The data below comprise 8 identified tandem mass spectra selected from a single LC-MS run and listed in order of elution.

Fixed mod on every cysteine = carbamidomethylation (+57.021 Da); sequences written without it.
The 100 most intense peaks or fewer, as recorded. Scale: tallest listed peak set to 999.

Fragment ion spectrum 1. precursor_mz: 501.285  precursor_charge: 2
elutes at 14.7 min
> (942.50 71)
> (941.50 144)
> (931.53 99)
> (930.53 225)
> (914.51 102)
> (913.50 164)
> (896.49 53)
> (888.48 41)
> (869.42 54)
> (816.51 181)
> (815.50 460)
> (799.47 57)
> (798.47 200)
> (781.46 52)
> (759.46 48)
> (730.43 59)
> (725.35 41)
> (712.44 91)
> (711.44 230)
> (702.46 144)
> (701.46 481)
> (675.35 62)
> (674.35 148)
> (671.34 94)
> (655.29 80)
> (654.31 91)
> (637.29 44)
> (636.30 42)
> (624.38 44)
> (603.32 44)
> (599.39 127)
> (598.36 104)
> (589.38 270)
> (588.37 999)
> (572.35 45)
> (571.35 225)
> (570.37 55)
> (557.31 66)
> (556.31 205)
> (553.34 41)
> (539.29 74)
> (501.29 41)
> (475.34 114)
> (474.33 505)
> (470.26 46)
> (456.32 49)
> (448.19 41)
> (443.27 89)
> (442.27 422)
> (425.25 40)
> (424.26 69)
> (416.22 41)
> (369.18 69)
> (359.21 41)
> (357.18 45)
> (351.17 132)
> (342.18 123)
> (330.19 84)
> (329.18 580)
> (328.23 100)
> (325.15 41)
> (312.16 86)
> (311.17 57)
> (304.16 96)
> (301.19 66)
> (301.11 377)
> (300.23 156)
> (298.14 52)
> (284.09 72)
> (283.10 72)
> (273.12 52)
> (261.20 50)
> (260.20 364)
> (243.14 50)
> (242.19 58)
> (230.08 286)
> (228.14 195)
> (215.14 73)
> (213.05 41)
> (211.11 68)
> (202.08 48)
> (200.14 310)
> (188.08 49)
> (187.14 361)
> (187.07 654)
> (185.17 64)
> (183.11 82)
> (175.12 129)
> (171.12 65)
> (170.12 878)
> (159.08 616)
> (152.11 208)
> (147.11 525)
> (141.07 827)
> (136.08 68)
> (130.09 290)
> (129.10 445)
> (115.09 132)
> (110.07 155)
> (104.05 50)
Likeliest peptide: ADNLNK[hydroxyisobutyryl]LK
Posterior probability: 0.90
Lower-ranked matches: none found
Peaks accounted for: {"129.10": "y1-H2O", "130.09": "y1-NH3", "147.11": "y1", "159.08": "a2", "187.07": "b2", "188.08": "b2 iso1", "200.14": "internal-NL-CO", "202.08": "internal-DN-CO", "228.14": "internal-NL", "230.08": "internal-DN", "242.19": "y2-H2O", "260.20": "y2", "261.20": "y2 iso1", "273.12": "a3", "283.10": "b3-H2O", "284.09": "b3-NH3", "300.23": "internal-K[hydroxyisobutyryl]L-CO", "301.11": "b3", "301.19": "internal-NK[hydroxyisobutyryl]-CO", "328.23": "internal-K[hydroxyisobutyryl]L", "329.18": "internal-NK[hydroxyisobutyryl]", "330.19": "internal-NK[hydroxyisobutyryl] iso1", "342.18": "internal-NLN", "442.27": "internal-LNK[hydroxyisobutyryl]", "443.27": "internal-LNK[hydroxyisobutyryl] iso1", "456.32": "y3-H2O", "474.33": "y3", "475.34": "y3 iso1", "556.31": "internal-NLNK[hydroxyisobutyryl]", "557.31": "internal-NLNK[hydroxyisobutyryl] iso1", "570.37": "y4-H2O", "571.35": "y4-NH3", "572.35": "y4-NH3 iso1", "588.37": "y4", "589.38": "y4 iso1", "701.46": "y5", "702.46": "y5 iso1", "725.35": "b6-NH3", "798.47": "y6-NH3", "799.47": "y6-NH3 iso1", "815.50": "y6", "816.51": "y6 iso1", "913.50": "y7-NH3", "930.53": "y7", "931.53": "y7 iso1"}

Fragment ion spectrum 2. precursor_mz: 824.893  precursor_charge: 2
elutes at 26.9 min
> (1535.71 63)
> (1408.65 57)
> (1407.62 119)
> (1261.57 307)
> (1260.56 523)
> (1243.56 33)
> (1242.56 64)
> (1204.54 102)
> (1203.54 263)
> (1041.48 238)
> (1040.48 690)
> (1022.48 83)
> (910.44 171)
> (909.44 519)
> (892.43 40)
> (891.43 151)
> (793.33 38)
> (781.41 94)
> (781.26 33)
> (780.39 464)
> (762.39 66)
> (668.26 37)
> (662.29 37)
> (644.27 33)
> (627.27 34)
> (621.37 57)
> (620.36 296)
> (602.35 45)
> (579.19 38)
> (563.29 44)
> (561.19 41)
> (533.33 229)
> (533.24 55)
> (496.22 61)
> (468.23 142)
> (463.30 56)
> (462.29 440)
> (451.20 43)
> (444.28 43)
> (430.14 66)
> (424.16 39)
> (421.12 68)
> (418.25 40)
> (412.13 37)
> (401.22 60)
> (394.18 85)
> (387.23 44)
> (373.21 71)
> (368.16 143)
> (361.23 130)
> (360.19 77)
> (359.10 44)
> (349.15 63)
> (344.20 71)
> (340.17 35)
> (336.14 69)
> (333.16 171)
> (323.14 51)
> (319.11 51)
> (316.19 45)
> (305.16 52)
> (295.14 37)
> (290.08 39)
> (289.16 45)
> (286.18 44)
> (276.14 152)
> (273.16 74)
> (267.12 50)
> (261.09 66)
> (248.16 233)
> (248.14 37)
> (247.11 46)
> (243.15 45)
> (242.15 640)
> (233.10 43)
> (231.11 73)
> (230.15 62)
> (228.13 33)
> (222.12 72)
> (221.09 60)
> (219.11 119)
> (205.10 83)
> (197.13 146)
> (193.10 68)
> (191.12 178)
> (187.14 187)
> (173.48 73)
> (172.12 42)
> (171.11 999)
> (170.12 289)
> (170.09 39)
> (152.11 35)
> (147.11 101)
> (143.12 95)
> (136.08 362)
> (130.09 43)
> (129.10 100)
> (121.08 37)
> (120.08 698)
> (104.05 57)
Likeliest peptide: IGAFGYMECSAK[hydroxyisobutyryl]TK
Posterior probability: 0.90
Lower-ranked matches: none found
Peaks accounted for: {"104.05": "Imm-M", "120.08": "Imm-F", "121.08": "Imm-F iso1", "129.10": "y1-H2O", "130.09": "y1-NH3", "136.08": "Imm-Y", "143.12": "a2", "147.11": "y1", "171.11": "b2", "172.12": "b2 iso1", "191.12": "internal-AF-CO", "193.10": "internal-GY-CO", "205.10": "internal-FG", "219.11": "internal-AF", "221.09": "internal-GY", "230.15": "y2-H2O", "233.10": "internal-ME-CO", "242.15": "b3", "243.15": "b3 iso1", "248.16": "y2", "261.09": "internal-ME", "276.14": "internal-GAF", "286.18": "internal-AK[hydroxyisobutyryl]", "290.08": "internal-EC", "316.19": "internal-K[hydroxyisobutyryl]T", "319.11": "internal-CSA", "333.16": "internal-GAFG", "368.16": "internal-FGY", "373.21": "internal-SAK[hydroxyisobutyryl]", "387.23": "internal-AK[hydroxyisobutyryl]T", "421.12": "internal-MEC", "424.16": "internal-YME", "444.28": "y3-H2O", "462.29": "y3", "463.30": "y3 iso1", "533.24": "internal-CSAK[hydroxyisobutyryl]", "533.33": "y4", "602.35": "y5-H2O", "620.36": "y5", "621.37": "y5 iso1", "762.39": "y6-H2O", "780.39": "y6", "891.43": "y7-H2O", "909.44": "y7", "910.44": "y7 iso1", "1040.48": "y8", "1041.48": "y8 iso1", "1203.54": "y9", "1204.54": "y9 iso1", "1242.56": "y10-H2O", "1243.56": "y10-H2O iso1", "1260.56": "y10", "1261.57": "y10 iso1", "1407.62": "y11"}

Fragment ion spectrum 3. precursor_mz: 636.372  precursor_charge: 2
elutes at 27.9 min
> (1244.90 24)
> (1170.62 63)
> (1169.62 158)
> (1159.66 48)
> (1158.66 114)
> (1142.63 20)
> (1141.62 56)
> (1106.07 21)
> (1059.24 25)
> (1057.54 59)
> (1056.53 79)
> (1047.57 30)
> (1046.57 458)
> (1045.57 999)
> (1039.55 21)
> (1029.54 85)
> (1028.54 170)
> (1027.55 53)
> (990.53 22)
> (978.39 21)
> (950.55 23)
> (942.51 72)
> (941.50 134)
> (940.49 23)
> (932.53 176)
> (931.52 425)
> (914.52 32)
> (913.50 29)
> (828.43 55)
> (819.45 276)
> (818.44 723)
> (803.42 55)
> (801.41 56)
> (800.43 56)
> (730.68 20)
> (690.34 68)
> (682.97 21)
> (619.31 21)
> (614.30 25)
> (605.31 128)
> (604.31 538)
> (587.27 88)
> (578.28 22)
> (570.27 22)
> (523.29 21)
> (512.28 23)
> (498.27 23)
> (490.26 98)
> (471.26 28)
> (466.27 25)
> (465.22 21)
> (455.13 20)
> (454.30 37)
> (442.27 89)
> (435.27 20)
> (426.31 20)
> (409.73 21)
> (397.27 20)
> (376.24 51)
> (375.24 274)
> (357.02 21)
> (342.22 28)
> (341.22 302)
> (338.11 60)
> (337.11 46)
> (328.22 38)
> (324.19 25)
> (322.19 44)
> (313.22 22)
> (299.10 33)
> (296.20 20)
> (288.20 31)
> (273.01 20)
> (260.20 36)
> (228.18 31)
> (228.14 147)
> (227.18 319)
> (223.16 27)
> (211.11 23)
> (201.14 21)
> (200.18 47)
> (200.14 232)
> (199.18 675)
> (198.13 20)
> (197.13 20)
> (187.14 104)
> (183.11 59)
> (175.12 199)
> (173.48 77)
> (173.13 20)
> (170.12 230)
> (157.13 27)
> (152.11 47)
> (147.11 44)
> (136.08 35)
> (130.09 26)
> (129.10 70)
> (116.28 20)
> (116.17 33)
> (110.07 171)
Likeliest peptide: LLNLK[hydroxyisobutyryl]NDSLR
Posterior probability: 0.90
Lower-ranked matches: none found
Peaks accounted for: {"175.12": "y1", "199.18": "a2", "200.14": "internal-LN-CO", "200.18": "a2 iso1", "201.14": "internal-LN-CO iso1", "227.18": "b2", "228.14": "internal-LN", "228.18": "b2 iso1", "288.20": "y2", "313.22": "a3", "324.19": "b3-NH3", "328.22": "internal-LK[hydroxyisobutyryl]", "341.22": "b3", "342.22": "b3 iso1", "375.24": "y3", "376.24": "y3 iso1", "409.73": "y6++", "442.27": "internal-NLK[hydroxyisobutyryl]", "454.30": "b4", "466.27": "y7++", "490.26": "y4", "523.29": "y8++", "587.27": "y5-NH3", "604.31": "y5", "605.31": "y5 iso1", "800.43": "y6-H2O", "801.41": "y6-NH3", "818.44": "y6", "819.45": "y6 iso1", "913.50": "y7-H2O", "914.52": "y7-H2O iso1", "931.52": "y7", "932.53": "y7 iso1", "1027.55": "y8-H2O", "1028.54": "y8-NH3", "1029.54": "y8-NH3 iso1", "1045.57": "y8", "1046.57": "y8 iso1", "1047.57": "y8 iso2", "1141.62": "y9-NH3", "1142.63": "y9-NH3 iso1", "1158.66": "y9", "1159.66": "y9 iso1"}

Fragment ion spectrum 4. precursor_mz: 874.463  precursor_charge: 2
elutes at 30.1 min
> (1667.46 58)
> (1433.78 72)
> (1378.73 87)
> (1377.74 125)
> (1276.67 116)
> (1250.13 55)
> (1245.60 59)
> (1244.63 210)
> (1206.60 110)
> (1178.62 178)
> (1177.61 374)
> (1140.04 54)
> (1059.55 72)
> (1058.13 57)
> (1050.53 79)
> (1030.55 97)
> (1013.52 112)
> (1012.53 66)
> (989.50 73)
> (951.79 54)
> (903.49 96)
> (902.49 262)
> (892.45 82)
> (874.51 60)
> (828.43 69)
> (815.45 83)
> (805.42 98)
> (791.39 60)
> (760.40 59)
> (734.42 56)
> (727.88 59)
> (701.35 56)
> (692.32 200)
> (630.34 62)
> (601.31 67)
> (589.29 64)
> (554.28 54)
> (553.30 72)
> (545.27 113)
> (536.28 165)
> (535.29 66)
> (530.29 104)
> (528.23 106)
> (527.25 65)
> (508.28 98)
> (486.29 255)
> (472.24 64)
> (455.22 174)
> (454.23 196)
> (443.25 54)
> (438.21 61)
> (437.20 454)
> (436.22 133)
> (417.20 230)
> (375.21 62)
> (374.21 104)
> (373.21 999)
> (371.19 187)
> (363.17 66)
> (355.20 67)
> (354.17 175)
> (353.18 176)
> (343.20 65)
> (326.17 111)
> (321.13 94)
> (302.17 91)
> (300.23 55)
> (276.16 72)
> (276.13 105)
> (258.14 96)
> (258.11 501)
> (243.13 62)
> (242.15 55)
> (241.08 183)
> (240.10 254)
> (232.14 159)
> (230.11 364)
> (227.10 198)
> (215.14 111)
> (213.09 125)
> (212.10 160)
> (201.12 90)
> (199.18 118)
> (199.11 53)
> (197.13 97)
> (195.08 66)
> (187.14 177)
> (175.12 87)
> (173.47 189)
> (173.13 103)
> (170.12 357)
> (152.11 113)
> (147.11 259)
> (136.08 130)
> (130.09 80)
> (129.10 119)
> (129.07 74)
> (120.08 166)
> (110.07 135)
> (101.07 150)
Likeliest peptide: QELTVFQSK[hydroxyisobutyryl]DIPEK
Posterior probability: 0.90
Lower-ranked matches: none found
Peaks accounted for: {"101.07": "a1", "120.08": "Imm-F", "129.10": "y1-H2O", "130.09": "y1-NH3", "147.11": "y1", "173.13": "internal-TV-CO", "187.14": "internal-LT-CO", "197.13": "internal-LT-H2O", "199.11": "internal-PE-CO", "201.12": "internal-TV", "215.14": "internal-LT", "227.10": "internal-PE", "230.11": "a2", "240.10": "b2-H2O", "241.08": "b2-NH3", "243.13": "internal-EL", "258.11": "b2", "258.14": "y2-H2O", "276.13": "internal-FQ", "276.16": "y2", "302.17": "internal-SK[hydroxyisobutyryl]", "326.17": "internal-DIP", "343.20": "a3", "353.18": "b3-H2O", "354.17": "b3-NH3", "355.20": "y3-H2O", "363.17": "internal-FQS", "371.19": "b3", "373.21": "y3", "374.21": "y3 iso1", "417.20": "internal-SK[hydroxyisobutyryl]D", "443.25": "internal-K[hydroxyisobutyryl]DI", "454.23": "b4-H2O", "455.22": "b4-NH3", "472.24": "b4", "486.29": "y4", "530.29": "internal-SK[hydroxyisobutyryl]DI", "553.30": "b5-H2O", "554.28": "b5-NH3", "601.31": "y5", "630.34": "y10-NH3++", "701.35": "b6-NH3", "727.88": "b12-H2O++", "815.45": "y6", "828.43": "b7-H2O", "902.49": "y7", "903.49": "y7 iso1", "1012.53": "y8-H2O", "1013.52": "y8-NH3", "1030.55": "y8", "1177.61": "y9", "1178.62": "y9 iso1", "1244.63": "b10-H2O", "1245.60": "b10-NH3", "1276.67": "y10", "1377.74": "y11", "1378.73": "y11 iso1"}

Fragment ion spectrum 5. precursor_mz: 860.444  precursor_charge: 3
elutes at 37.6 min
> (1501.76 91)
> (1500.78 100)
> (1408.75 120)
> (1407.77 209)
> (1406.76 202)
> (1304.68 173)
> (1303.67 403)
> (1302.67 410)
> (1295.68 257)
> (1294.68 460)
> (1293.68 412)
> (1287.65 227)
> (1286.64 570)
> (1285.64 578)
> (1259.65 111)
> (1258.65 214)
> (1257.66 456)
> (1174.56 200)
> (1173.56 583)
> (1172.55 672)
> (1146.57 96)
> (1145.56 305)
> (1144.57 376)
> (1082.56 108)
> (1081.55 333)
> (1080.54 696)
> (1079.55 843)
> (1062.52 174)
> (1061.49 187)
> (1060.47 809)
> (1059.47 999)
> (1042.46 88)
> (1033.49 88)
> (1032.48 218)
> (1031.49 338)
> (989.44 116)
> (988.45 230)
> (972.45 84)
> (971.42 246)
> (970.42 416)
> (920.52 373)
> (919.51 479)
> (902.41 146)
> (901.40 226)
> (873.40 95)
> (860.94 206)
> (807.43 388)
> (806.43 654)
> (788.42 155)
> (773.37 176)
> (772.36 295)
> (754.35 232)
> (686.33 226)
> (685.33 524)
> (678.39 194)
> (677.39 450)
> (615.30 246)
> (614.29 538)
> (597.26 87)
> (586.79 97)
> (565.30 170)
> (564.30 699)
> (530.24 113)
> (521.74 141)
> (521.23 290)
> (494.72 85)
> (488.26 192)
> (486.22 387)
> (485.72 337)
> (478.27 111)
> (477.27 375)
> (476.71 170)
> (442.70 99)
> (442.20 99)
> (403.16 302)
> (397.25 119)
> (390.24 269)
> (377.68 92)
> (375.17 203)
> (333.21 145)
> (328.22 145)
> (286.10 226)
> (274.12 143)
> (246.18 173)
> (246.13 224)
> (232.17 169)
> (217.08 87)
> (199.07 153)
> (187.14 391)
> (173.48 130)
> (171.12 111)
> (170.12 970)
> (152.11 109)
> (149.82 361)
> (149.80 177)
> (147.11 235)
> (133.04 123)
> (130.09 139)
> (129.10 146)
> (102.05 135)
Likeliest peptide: RDVAGDASESALLK[hydroxyisobutyryl]CIELSSGSVK with an M+1 precursor
Posterior probability: 0.90
Lower-ranked matches: none found
Peaks accounted for: {"102.05": "Imm-E", "129.10": "y1-H2O", "130.09": "y1-NH3", "133.04": "Imm-C(cam)", "147.11": "y1", "199.07": "internal-SE-H2O", "217.08": "internal-SE", "246.13": "internal-CI-CO", "246.18": "y2", "274.12": "internal-CI", "328.22": "internal-LK[hydroxyisobutyryl]", "333.21": "y3", "375.17": "internal-K[hydroxyisobutyryl]C", "377.68": "b8-H2O++", "390.24": "y4", "403.16": "internal-CIE", "442.20": "b9-H2O++", "477.27": "y5", "478.27": "y5 iso1", "485.72": "b10-H2O++", "486.22": "b10-H2O++ iso1", "488.26": "internal-LK[hydroxyisobutyryl]C", "494.72": "b10++", "521.23": "b11-H2O++", "521.74": "b11-H2O++ iso1", "530.24": "b11++", "564.30": "y6", "565.30": "y6 iso1", "586.79": "b12++", "597.26": "b6-NH3", "614.29": "b6", "615.30": "b6 iso1", "677.39": "y7", "678.39": "y7 iso1", "685.33": "b7", "686.33": "b7 iso1", "754.35": "b8-H2O", "772.36": "b8", "773.37": "b8 iso1", "788.42": "y8-H2O", "806.43": "y8", "807.43": "y8 iso1", "901.40": "b9", "902.41": "b9 iso1", "919.51": "y9", "920.52": "y9 iso1", "970.42": "b10-H2O", "971.42": "b10-H2O iso1", "1059.47": "b11", "1060.47": "b11 iso1", "1062.52": "y10-NH3", "1079.55": "y10", "1080.54": "y10 iso1", "1081.55": "y10 iso2", "1082.56": "y10 iso3", "1172.55": "b12", "1173.56": "b12 iso1", "1174.56": "b12 iso2", "1257.66": "a13", "1258.65": "a13 iso1", "1259.65": "a13 iso2", "1285.64": "b13", "1286.64": "b13 iso1", "1287.65": "b13 iso2", "1293.68": "y11", "1294.68": "y11 iso1", "1295.68": "y11 iso2", "1406.76": "y12", "1407.77": "y12 iso1"}

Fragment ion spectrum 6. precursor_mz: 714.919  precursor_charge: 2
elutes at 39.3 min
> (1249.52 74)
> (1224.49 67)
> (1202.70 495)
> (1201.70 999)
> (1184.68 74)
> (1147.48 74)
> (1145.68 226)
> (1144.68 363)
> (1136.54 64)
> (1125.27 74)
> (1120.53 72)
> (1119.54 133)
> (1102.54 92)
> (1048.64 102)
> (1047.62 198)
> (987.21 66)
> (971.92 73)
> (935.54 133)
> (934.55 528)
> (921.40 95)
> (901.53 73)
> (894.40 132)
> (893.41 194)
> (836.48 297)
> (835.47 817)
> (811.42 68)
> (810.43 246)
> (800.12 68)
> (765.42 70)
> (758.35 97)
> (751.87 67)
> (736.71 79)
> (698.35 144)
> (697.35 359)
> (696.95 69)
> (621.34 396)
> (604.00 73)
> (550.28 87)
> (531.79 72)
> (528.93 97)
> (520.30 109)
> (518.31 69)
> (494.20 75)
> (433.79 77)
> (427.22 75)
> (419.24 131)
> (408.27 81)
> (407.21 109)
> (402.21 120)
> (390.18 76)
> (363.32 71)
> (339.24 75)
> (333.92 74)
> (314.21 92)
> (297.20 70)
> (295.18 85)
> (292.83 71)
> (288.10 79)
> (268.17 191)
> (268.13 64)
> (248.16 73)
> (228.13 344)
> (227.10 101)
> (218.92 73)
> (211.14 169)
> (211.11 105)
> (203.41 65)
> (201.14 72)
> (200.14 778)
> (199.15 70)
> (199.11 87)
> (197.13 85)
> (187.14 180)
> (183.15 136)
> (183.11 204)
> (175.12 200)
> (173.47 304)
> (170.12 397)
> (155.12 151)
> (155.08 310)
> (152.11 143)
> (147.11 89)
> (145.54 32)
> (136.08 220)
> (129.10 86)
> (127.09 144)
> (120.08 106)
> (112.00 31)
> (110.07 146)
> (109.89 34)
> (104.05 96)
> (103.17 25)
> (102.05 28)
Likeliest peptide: NIGPLVK[hydroxyisobutyryl]TIMTR
Posterior probability: 0.90
Lower-ranked matches: none found
Peaks accounted for: {"104.05": "Imm-M", "127.09": "internal-GP-CO", "155.08": "internal-GP", "175.12": "y1", "183.15": "internal-PL-CO", "200.14": "a2", "201.14": "a2 iso1", "211.11": "b2-NH3", "211.14": "internal-PL", "228.13": "b2", "268.13": "b3-NH3", "268.17": "internal-IGP", "314.21": "internal-VK[hydroxyisobutyryl]", "407.21": "y3", "520.30": "y4", "621.34": "y5", "835.47": "y6", "836.48": "y6 iso1", "934.55": "y7", "935.54": "y7 iso1", "1047.62": "y8", "1144.68": "y9", "1145.68": "y9 iso1", "1184.68": "y10-NH3", "1201.70": "y10", "1202.70": "y10 iso1"}

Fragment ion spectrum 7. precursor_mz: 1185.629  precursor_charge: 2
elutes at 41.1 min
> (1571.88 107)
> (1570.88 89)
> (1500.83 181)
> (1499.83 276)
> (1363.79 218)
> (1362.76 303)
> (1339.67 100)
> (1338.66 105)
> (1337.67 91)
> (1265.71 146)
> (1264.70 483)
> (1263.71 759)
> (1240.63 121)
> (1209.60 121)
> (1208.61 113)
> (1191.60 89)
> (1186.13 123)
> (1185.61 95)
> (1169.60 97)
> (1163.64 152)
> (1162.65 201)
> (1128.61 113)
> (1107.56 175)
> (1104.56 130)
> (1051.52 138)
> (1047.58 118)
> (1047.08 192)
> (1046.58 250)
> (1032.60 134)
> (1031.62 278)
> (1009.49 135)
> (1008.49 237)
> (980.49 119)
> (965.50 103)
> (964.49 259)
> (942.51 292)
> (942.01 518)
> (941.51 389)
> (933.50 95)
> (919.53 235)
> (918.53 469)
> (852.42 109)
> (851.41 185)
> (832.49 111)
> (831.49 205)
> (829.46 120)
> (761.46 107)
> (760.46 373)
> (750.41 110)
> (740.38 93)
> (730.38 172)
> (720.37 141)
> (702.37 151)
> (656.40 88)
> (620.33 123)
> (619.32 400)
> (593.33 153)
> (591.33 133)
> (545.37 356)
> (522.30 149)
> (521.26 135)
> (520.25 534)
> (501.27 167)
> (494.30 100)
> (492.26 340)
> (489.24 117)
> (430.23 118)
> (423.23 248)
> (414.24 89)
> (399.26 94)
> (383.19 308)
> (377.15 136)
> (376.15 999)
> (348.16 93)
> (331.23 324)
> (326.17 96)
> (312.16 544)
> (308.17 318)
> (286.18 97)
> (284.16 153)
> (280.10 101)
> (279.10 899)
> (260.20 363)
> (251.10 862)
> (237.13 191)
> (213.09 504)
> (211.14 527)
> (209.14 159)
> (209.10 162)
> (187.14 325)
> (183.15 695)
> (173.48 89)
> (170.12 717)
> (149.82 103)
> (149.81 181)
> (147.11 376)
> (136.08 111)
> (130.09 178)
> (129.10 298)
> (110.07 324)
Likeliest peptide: DYPLPDVAHVTMLSASQK[hydroxyisobutyryl]ALK
Posterior probability: 0.90
Lower-ranked matches: none found
Peaks accounted for: {"110.07": "Imm-H", "129.10": "y1-H2O", "130.09": "y1-NH3", "136.08": "Imm-Y", "147.11": "y1", "183.15": "internal-PL-CO", "209.10": "internal-AH", "209.14": "internal-HV-CO", "211.14": "internal-PL", "213.09": "internal-PD", "237.13": "internal-HV", "251.10": "a2", "260.20": "y2", "279.10": "b2", "280.10": "b2 iso1", "286.18": "internal-K[hydroxyisobutyryl]A", "308.17": "internal-VAH", "312.16": "internal-PDV", "326.17": "internal-LPD", "331.23": "y3", "348.16": "a3", "376.15": "b3", "377.15": "b3 iso1", "383.19": "internal-PDVA", "399.26": "internal-K[hydroxyisobutyryl]AL", "414.24": "internal-QK[hydroxyisobutyryl]A", "423.23": "internal-PLPD", "430.23": "internal-SQK[hydroxyisobutyryl]", "489.24": "b4", "501.27": "internal-ASQK[hydroxyisobutyryl]", "520.25": "internal-PDVAH", "521.26": "internal-PDVAH iso1", "522.30": "internal-PLPDV", "545.37": "y4", "593.33": "internal-PLPDVA", "619.32": "internal-PDVAHV", "620.33": "internal-PDVAHV iso1", "656.40": "y5-NH3", "750.41": "y13++", "760.46": "y6", "761.46": "y6 iso1", "831.49": "y7", "918.53": "y8", "919.53": "y8 iso1", "941.51": "y17++", "942.01": "y17++ iso1", "980.49": "a9", "1008.49": "b9", "1009.49": "b9 iso1", "1031.62": "y9", "1046.58": "y19++", "1047.08": "y19++ iso1", "1047.58": "y19++ iso2", "1107.56": "b10", "1162.65": "y10", "1208.61": "b11", "1209.60": "b11 iso1", "1263.71": "y11", "1264.70": "y11 iso1", "1265.71": "y11 iso2", "1362.76": "y12", "1499.83": "y13", "1500.83": "y13 iso1", "1570.88": "y14", "1571.88": "y14 iso1"}

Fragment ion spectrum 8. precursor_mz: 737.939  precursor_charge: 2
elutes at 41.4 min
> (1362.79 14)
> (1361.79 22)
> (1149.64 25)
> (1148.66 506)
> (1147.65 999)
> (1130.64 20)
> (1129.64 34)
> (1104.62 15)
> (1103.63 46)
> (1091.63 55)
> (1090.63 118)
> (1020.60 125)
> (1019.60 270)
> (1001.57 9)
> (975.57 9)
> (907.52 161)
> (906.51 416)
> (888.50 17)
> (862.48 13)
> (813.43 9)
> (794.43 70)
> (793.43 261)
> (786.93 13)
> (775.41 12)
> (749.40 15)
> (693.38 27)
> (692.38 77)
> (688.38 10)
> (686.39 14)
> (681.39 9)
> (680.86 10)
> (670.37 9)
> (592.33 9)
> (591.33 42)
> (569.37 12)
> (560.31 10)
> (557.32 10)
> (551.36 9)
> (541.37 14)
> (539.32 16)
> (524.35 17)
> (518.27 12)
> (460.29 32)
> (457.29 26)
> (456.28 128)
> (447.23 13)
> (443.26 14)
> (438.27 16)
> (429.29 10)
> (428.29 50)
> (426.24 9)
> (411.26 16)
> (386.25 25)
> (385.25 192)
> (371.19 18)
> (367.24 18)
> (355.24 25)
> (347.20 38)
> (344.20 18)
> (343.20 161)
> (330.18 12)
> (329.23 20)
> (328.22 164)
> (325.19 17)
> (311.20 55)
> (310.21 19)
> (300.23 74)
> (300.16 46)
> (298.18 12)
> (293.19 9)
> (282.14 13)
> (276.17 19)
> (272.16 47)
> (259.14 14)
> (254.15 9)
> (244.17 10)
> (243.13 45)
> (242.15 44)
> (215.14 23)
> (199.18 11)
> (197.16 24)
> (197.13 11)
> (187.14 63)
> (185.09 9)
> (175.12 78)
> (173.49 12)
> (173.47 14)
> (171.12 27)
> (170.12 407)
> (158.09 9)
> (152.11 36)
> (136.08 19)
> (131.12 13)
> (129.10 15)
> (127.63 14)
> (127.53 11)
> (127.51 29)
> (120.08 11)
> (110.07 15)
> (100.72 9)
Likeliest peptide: LK[hydroxyisobutyryl]GAILTTMLATR
Posterior probability: 0.90
Lower-ranked matches: none found
Peaks accounted for: {"158.09": "y1-NH3", "175.12": "y1", "187.14": "internal-LT-CO", "197.13": "internal-LT-H2O", "215.14": "internal-LT", "242.15": "internal-GAI", "244.17": "internal-K[hydroxyisobutyryl]G-CO", "259.14": "y2-NH3", "272.16": "internal-K[hydroxyisobutyryl]G", "276.17": "y2", "300.23": "a2", "310.21": "b2-H2O", "311.20": "b2-NH3", "328.22": "b2", "329.23": "b2 iso1", "330.18": "y3-NH3", "343.20": "internal-K[hydroxyisobutyryl]GA", "344.20": "internal-K[hydroxyisobutyryl]GA iso1", "347.20": "y3", "355.24": "internal-GAIL", "367.24": "b3-H2O", "385.25": "b3", "386.25": "b3 iso1", "428.29": "a4", "429.29": "a4 iso1", "438.27": "b4-H2O", "443.26": "y4-NH3", "447.23": "internal-LTTM", "456.28": "b4", "457.29": "b4 iso1", "460.29": "y4", "541.37": "a5", "551.36": "b5-H2O", "569.37": "b5", "591.33": "y5", "592.33": "y5 iso1", "681.39": "y12++", "692.38": "y6", "693.38": "y6 iso1", "775.41": "y7-H2O", "793.43": "y7", "794.43": "y7 iso1", "888.50": "y8-H2O", "906.51": "y8", "907.52": "y8 iso1", "1019.60": "y9", "1020.60": "y9 iso1", "1090.63": "y10", "1091.63": "y10 iso1", "1129.64": "y11-H2O", "1130.64": "y11-H2O iso1", "1147.65": "y11", "1148.66": "y11 iso1", "1361.79": "y12", "1362.79": "y12 iso1"}

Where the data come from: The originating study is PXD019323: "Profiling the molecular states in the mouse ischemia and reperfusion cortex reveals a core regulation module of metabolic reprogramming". Sample: Mus musculus. Peptides were produced with trypsin as the protease. Peptides were fragmented with HCD and the spectra were recorded on Q Exactive Plus.